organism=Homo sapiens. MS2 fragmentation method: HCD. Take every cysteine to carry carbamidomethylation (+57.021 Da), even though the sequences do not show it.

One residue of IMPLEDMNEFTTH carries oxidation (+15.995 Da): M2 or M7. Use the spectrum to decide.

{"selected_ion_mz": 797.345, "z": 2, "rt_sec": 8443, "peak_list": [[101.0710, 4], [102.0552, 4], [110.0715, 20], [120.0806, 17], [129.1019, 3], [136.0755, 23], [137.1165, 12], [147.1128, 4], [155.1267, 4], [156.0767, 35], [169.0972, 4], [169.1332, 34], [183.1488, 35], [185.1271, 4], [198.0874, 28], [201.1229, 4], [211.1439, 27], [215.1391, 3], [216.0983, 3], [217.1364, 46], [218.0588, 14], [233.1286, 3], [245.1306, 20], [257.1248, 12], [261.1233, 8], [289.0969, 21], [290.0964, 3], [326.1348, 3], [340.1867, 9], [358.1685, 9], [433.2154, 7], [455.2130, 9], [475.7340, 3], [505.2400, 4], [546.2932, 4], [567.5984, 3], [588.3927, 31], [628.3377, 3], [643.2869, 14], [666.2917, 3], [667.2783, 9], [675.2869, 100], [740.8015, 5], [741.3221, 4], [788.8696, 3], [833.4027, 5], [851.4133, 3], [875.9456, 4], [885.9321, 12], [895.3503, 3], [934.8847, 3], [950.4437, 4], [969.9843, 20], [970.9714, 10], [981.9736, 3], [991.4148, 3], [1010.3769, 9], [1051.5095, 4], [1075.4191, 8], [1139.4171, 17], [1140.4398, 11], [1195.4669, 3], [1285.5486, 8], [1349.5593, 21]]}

On the basis of b2 at 245.1306, y11^2 at 675.2869 and y11 at 1349.5593, the site that fits is M7, not M2. The modification lies on M7, hence IMPLEDM[+15.9949]NEFTTH.

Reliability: 90%
Assigned peaks:
imm(E) 102.06
imm(H) 110.07
imm(F) 120.08
y1 156.08
int(PL-CO) 183.15
int(PL) 211.14
a2 217.14
b2 245.13
y2 257.12
int(PLE) 340.19
y3 358.17
int(PLED) 455.21
y4 505.24
y11-CH4SO^2 643.29
y11-H2O^2 666.29
y11^2 675.29
y12^2 740.80
y7 895.35
y8 1010.38
y9-CH4SO 1075.42
y9 1139.42
y11 1349.56